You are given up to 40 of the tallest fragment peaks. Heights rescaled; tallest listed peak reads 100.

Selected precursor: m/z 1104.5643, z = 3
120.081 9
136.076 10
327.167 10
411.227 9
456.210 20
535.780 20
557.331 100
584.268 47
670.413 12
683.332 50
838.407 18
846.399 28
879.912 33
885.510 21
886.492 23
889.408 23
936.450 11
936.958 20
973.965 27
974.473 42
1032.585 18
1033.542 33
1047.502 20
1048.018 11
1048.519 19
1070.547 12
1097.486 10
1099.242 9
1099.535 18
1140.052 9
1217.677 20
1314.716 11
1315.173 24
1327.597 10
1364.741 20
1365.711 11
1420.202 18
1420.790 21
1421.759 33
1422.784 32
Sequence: [Acetyl]-TGQEQVYYVGHSQGTTIGFIAFSQIPELAK (weak)
Measured neutral mass: 3310.671 Da
Identified fragments: 120.081 [imm. F]; 136.076 [imm. Y]; 411.227 [internal PELA]; 557.331 [y5]; 670.413 [y6]; 885.510 [y8]; 1032.585 [y9]; 1420.790 [y13]

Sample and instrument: The material is from Homo sapiens. Proteins were cut into peptides with trypsin. The spectra were recorded with HCD fragmentation.